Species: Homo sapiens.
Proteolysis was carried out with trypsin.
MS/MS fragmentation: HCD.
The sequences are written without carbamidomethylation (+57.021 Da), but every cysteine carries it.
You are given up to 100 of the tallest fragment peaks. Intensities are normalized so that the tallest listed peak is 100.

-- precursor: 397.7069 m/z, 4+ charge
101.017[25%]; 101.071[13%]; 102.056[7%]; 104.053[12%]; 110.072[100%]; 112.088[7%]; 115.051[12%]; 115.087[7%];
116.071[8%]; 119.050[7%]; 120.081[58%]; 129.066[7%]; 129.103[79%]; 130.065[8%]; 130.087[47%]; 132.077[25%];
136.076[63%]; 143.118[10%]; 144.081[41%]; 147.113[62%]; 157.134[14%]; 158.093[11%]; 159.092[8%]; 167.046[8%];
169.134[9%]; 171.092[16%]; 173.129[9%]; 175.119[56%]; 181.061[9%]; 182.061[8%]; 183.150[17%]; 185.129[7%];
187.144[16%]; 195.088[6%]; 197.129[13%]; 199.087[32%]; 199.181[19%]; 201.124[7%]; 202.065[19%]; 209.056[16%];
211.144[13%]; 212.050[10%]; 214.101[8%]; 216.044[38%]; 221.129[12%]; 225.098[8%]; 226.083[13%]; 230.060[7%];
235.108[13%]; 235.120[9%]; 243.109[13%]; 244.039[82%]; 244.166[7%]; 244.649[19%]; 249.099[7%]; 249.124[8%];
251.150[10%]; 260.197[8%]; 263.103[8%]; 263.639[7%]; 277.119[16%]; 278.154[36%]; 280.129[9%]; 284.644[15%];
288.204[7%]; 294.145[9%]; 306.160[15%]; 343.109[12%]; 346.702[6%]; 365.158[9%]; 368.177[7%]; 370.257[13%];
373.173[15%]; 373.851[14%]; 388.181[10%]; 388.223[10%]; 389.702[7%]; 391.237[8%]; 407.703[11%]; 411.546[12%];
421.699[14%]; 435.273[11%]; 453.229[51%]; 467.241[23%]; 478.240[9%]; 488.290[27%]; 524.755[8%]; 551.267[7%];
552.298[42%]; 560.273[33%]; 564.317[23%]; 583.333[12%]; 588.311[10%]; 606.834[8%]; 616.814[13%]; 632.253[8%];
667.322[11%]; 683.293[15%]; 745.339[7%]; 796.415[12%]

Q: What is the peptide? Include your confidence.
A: NQLLADHGHNPLMK
Posterior probability: 99%

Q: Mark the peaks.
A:
147.113,y(1)
278.154,y(2)
391.237,y(3)
488.290,y(4)
244.649,y(4)(2+)
796.415,y(7)
467.241,y(8)(2+)
524.755,y(9)(2+)
560.273,y(10)(2+)
373.851,y(10)(3+)
616.814,y(11)(2+)
411.546,y(11)(3+)
243.109,b(2)
129.103,y(1)-H2O
130.087,y(1)-NH3
551.267,y(10)-H2O(2+)
225.098,b(2)-H2O
226.083,b(2)-NH3
101.071,imm Q
104.053,imm M
110.072,imm H